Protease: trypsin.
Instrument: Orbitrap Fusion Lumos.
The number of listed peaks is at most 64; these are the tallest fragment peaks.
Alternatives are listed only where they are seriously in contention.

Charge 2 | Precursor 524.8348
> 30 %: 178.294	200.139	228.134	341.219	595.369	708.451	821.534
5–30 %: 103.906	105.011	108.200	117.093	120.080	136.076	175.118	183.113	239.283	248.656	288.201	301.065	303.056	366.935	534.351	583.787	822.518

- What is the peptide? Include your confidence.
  {"NLLLGHLLR": 0.99}

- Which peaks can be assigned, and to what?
  m/z 200.14: a_2
m/z 708.45: y_6
m/z 595.37: y_5
m/z 821.53: y_7
m/z 228.13: b_2
m/z 341.22: b_3
m/z 175.12: y_1
m/z 288.20: y_2

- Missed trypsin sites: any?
  It has none.